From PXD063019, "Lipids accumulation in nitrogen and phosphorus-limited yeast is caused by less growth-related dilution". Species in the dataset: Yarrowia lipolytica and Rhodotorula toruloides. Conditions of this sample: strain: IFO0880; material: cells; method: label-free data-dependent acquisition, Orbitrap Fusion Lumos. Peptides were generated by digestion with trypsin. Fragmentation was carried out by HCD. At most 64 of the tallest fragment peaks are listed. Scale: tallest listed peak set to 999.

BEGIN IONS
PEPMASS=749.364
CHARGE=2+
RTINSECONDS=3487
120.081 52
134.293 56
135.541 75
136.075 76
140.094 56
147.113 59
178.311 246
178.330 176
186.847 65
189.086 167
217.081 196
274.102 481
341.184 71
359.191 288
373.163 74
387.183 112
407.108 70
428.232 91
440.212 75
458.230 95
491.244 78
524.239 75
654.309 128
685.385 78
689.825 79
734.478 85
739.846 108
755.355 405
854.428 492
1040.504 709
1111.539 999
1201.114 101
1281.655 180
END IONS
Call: SEGIAWVTYTNEK
Confidence: almost certain
Runners-up: none found
Elemental formula: C67H100N16O23 | Calculated monoisotopic mass: 1496.7147 Da | Matched intensity: 74% | Bonds covered: 9 of 12 | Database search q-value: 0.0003
Marked peaks: y1 = 147.113 | y4 = 491.244 | y5 = 654.309 | y6 = 755.355 | y7 = 854.428 | y8 = 1040.504 | y9 = 1111.539 | y11 = 1281.655 | b2 = 217.081 | b3 = 274.102 | b4 = 387.183 | b5 = 458.230 | b5-H2O = 440.212 | a2 = 189.086 | a4 = 359.191 | imm Y = 136.075